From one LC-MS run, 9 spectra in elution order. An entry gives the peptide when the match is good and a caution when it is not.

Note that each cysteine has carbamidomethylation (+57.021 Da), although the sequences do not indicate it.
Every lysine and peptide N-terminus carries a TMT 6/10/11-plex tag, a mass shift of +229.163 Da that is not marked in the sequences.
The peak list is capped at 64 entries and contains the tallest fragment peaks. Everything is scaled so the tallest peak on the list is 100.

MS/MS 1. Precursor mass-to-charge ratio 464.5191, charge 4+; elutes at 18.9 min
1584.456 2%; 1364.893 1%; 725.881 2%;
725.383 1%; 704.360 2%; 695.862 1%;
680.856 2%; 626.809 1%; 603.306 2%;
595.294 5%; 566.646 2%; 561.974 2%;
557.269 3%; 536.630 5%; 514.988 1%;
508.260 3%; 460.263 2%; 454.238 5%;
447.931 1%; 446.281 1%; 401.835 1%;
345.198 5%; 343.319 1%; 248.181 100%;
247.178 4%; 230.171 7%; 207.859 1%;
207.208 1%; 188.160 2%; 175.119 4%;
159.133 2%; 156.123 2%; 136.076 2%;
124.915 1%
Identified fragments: none
Best match: not identified
Neutral mass: 1854.047 Da

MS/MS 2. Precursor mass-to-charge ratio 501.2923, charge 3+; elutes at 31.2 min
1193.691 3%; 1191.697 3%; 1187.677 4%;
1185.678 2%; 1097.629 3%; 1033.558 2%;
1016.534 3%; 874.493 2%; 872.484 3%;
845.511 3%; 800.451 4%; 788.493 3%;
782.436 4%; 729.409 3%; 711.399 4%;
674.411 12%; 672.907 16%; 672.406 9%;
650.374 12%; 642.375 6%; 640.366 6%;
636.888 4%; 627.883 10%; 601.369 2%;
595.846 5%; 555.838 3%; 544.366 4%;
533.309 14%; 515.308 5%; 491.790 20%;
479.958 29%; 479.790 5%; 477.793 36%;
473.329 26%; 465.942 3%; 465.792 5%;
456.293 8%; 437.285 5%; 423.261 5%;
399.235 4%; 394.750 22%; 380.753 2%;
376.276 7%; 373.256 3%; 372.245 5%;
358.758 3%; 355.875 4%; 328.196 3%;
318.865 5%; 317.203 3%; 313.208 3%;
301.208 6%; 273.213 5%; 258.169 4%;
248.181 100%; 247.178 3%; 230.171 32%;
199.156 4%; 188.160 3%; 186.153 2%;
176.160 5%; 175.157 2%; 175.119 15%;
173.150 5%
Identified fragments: none
Best match: none found
Neutral mass: 1500.855 Da

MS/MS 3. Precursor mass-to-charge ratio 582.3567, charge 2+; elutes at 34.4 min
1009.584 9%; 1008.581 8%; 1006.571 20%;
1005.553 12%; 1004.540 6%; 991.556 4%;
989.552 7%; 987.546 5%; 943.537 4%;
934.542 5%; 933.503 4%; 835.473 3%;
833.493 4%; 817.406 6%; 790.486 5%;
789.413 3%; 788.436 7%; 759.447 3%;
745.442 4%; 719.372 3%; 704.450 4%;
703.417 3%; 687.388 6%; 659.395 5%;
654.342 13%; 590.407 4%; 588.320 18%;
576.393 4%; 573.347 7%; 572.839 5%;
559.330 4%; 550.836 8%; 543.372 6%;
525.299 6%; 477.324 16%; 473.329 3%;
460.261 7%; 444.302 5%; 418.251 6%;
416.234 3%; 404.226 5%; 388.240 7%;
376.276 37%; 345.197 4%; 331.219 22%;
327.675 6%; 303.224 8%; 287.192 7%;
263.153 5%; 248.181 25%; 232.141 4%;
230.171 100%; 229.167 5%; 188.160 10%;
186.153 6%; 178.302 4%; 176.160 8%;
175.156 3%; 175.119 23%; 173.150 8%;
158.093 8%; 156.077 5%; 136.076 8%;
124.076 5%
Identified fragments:
intact tag: 230.171
y1: 376.276
b1: 331.219
y2: 477.324
a1: 303.224
b2: 460.261
b6: 788.436
p-H2O 2+: 573.347
b5: 687.388
a5: 659.395
y6: 833.493
y5: 704.450
y3: 590.407
Best match: TEGGITK
Conf.: favoured
Neutral mass: 1162.699 Da

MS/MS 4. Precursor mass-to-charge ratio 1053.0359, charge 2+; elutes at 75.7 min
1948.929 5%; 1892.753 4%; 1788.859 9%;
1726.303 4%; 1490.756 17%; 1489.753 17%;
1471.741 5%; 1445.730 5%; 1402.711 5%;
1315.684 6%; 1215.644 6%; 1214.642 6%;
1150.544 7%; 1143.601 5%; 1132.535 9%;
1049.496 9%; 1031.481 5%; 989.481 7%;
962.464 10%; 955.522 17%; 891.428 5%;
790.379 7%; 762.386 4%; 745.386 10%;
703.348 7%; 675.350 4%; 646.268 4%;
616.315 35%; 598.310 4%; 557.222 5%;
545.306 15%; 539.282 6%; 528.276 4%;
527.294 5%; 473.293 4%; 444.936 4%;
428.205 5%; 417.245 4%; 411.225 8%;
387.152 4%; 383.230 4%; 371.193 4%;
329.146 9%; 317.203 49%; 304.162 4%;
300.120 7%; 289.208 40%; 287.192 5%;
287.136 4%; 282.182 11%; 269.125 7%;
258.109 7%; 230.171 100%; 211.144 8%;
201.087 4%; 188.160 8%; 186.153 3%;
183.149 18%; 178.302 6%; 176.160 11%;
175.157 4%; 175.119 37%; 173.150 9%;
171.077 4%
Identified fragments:
intact tag: 230.171
b1: 317.203
a1: 289.208
y1: 175.119
b4: 616.315
int(PI-CO): 183.149
y14 13C: 1490.756
y8: 955.522
y14: 1489.753
y4: 545.306
int(PIA): 282.182
b8: 962.464
y6: 745.386
b9: 1049.496
b10-H2O: 1132.535
y17: 1788.859
int(AEQ): 329.146
int(PIAE): 411.225
int(PI): 211.144
b6: 790.379
b10: 1150.544
b5: 703.348
int(EQ): 258.109
int(PSD): 300.120
y11 13C: 1215.644
int(PIAEQ): 539.282
y12: 1315.684
y11: 1214.642
y4-H2O: 527.294
y14-H2O: 1471.741
y10: 1143.601
b7: 891.428
b9-H2O: 1031.481
y13: 1402.711
y2-NH3: 287.136
b4-H2O: 598.310
a6: 762.386
y2: 304.162
a3: 473.293
y3: 417.245
int(TPIA): 383.230
int(EQI): 371.193
a5: 675.350
y4-NH3: 528.276
int(AE): 201.087
int(PSDS): 387.152
Best match: SPSDSSTASTPIAEQIER
Conf.: secure
Precursor error: +4.1 ppm
Neutral mass: 2104.057 Da

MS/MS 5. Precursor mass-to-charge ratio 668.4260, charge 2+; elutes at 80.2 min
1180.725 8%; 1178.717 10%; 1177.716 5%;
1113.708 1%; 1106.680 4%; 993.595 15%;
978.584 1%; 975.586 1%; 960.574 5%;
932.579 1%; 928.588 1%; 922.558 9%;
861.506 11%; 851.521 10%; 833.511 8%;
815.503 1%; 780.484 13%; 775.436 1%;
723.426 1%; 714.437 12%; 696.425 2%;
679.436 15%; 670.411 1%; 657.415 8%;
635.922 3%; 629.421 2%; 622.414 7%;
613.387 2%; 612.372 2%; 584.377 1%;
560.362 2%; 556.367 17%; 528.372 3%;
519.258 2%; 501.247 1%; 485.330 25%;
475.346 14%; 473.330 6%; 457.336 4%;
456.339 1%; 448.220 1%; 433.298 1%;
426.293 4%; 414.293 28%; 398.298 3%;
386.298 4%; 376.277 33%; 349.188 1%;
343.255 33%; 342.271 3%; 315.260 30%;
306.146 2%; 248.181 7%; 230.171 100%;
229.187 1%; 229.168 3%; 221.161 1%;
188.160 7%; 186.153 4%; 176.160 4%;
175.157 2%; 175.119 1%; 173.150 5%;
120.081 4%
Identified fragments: none
Best match: no confident match
Neutral mass: 1334.837 Da

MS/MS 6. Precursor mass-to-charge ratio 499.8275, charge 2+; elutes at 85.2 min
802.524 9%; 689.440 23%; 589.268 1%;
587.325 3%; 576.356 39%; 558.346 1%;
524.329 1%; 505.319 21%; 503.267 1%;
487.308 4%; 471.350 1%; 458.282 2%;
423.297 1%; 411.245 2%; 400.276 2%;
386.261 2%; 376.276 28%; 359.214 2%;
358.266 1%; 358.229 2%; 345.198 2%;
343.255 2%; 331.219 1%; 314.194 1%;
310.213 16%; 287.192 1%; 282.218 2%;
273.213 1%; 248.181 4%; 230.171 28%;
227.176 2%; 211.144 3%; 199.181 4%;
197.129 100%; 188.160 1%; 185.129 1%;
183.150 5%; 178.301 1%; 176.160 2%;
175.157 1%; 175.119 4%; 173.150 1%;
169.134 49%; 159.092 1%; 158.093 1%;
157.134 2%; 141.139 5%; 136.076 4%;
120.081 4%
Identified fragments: none
Best match: not identified
Neutral mass: 997.640 Da

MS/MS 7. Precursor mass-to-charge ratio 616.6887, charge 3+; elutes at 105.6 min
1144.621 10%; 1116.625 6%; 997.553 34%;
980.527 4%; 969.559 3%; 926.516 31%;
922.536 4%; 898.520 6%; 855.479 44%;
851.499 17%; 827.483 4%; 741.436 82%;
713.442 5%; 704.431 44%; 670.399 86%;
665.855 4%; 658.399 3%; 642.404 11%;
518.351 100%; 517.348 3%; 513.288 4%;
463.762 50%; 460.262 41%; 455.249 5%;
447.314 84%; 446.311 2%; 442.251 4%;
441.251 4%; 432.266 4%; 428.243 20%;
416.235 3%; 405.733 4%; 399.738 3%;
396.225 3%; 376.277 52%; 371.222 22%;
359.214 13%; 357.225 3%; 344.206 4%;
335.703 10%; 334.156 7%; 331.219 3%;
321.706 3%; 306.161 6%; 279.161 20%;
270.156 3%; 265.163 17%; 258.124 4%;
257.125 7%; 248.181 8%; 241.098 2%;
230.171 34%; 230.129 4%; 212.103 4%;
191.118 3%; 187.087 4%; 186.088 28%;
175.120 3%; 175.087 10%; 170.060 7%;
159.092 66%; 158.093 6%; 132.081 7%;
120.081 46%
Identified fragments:
y3: 518.351
b4: 670.399
y2: 447.314
b5: 741.436
W immonium: 159.092
y1: 376.277
F immonium: 120.081
y4: 704.431
b6: 855.479
b2: 460.262
intact tag: 230.171
b8: 997.553
b7: 926.516
int(AN): 186.088
y5: 851.499
b1: 359.214
a4: 642.404
b9: 1144.621
int(FW): 334.156
int(ANA): 257.125
int(FW-CO): 306.161
a7: 898.520
int(AN-CO): 158.093
a9: 1116.625
a5: 713.442
y4-NH3 2+: 344.206
y6: 922.536
a6: 827.483
b8-NH3: 980.527
a2: 432.266
int(WA): 258.124
b2-H2O: 442.251
int(WA-CO): 230.129
a1: 331.219
a8: 969.559
int(PLAN): 396.225
Best match: ETPLANAAFWAAK
Conf.: secure
Precursor error: +5.2 ppm
Neutral mass: 1847.044 Da

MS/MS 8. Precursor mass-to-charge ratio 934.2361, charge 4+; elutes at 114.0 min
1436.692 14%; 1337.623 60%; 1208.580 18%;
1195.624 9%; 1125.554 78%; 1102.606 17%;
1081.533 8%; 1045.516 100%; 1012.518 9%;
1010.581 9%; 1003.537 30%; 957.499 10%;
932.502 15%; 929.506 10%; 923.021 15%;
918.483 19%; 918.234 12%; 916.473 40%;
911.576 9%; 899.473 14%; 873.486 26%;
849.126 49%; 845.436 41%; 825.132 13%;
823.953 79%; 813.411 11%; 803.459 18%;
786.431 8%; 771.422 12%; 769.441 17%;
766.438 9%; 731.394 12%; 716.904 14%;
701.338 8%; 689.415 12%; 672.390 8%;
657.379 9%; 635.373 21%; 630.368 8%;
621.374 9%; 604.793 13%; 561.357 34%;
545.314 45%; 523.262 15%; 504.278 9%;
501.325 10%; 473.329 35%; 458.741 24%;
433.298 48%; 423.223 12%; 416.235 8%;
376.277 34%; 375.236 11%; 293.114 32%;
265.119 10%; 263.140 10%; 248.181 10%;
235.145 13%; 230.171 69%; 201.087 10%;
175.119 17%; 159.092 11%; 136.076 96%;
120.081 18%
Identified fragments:
Y immonium: 136.076
b12 2+: 823.953
y10-CH4SO: 1125.554
intact tag: 230.171
b20 3+: 849.126
a3: 473.329
b13 2+: 873.486
b9 2+: 635.373
p-CH4SO 4+ 13C: 918.483
F immonium: 120.081
y1: 175.119
b5-NH3: 769.441
b14 2+: 923.021
b10 2+: 716.904
p-CH4SO 4+: 918.234
y7-CH4SO: 813.411
y3: 375.236
b3: 501.325
y4: 504.278
b11 2+: 766.438
b7-NH3: 1010.581
b4: 630.368
Best match: ASLERLQLEYVDVVFANRPDPNTPM(ox)EETVR
Conf.: probable
Precursor error: +4.5 ppm
Neutral mass: 3732.915 Da
Looks chimeric with: SLDWNAEYEVYVVAENQQGK (3+), giving y1 376.277, y2 433.298, b3 545.314, y3 561.357, y4 689.415, b4 731.394, y5 803.459, b5 845.436, b6 916.473, y6 932.502, y7 1003.537, b7 1045.516, y8 1102.606, b8 1208.580, b9 1337.623, b10 1436.692

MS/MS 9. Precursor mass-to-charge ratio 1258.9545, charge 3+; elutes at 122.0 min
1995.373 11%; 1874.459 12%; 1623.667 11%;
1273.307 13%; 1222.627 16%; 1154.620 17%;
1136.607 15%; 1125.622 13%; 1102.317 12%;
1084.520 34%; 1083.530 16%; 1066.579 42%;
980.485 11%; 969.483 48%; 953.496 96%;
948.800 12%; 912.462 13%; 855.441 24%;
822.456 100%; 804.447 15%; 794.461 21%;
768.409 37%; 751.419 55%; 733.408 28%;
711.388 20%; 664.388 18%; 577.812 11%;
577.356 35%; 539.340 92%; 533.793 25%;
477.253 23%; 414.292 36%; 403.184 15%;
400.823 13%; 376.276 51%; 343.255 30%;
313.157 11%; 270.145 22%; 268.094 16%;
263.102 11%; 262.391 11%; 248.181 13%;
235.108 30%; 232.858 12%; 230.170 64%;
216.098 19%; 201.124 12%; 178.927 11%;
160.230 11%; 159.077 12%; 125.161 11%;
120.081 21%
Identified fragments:
b6: 822.456
b7: 953.496
y2: 539.340
intact tag: 230.170
b5: 751.419
y1: 376.276
y8: 969.483
b8: 1066.579
y5: 768.409
b2: 414.292
b3: 577.356
b1: 343.255
int(AY): 235.108
b5-H2O: 733.408
y6: 855.441
a6: 794.461
F immonium: 120.081
y4: 711.388
int(SQ): 216.098
b4: 664.388
y9: 1083.530
b10-H2O: 1222.627
b6-H2O: 804.447
int(SSLD): 403.184
y7: 912.462
int(LS): 201.124
int(SA): 159.077
int(DF): 263.102
Best match: LAYSSAMLSSAESSLDFSQSSSLLNGGSGGDYK
Conf.: secure
Precursor error: +1.8 ppm
Neutral mass: 3773.842 Da

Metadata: The sample material stems from Mus musculus. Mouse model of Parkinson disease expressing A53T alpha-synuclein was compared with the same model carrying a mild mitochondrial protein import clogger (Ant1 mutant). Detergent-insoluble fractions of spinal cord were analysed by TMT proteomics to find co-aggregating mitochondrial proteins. Sample conditions: material: spinal cord, Triton X-100 insoluble fraction; extract: 0.5% Triton X-100 insoluble fraction. The sample was digested using trypsin. The mass spectrometer used for acquisition was Orbitrap Fusion Lumos.